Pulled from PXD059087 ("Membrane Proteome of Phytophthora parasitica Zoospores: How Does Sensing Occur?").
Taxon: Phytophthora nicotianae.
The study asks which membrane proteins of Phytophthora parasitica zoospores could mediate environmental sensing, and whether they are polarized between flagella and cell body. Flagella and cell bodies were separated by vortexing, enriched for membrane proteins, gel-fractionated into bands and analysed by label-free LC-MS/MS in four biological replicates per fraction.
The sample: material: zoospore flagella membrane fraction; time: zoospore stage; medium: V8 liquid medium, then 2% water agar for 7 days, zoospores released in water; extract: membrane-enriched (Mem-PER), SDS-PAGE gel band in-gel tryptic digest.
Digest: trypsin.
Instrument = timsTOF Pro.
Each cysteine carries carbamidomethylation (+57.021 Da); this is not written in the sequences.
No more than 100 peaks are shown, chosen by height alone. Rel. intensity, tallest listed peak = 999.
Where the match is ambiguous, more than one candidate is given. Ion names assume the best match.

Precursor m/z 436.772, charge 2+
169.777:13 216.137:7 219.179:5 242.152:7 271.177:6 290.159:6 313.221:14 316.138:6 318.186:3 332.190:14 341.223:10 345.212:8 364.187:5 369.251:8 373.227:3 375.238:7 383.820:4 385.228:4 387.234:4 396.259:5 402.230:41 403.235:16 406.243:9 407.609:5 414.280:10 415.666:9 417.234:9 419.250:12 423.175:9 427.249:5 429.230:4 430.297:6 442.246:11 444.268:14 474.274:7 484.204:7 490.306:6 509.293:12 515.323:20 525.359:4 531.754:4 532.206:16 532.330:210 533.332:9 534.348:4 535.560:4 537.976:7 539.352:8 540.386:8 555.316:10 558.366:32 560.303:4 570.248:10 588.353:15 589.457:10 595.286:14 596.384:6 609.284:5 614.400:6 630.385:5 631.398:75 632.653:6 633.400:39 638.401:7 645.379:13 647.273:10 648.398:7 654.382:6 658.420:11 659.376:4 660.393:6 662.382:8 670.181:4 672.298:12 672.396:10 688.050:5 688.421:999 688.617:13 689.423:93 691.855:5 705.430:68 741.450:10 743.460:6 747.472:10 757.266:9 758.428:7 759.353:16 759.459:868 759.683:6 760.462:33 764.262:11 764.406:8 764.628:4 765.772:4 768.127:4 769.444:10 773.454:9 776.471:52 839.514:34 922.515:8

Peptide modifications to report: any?
The answer is no.

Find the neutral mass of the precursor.
Take the m/z, subtract 1.00728, multiply what remains by 2, and you get 871.529 Da.

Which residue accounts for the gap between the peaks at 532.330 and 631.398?
It works out to 99.068, which fits valine (V) (residue mass 99.068).

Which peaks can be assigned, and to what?
y3 +MLR 419.25 | y4 +I 532.33 | y5 +V 631.40 | y6 +G 688.42 | y7 +A 759.46 | b3 +LAG 242.15 | b4 +V 341.22 | y2-NH3 271.18 | y4 13C 533.33 | y6 13C 689.42 | y7 13C 760.46

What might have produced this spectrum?
LAGVIMLR
Conf.: 99%

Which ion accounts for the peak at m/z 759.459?
The ion at m/z 759.459 is y7, corresponding to the last 7 residues (AGVIMLR), charge 1+.

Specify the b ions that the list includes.
b3 and b4.

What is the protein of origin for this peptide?
P-type ATPase (P-ATPase) Superfamily (AM588_10007592, A0A0W8DDB6), residues 985 to 992 (other genes whose proteins hold it: 4).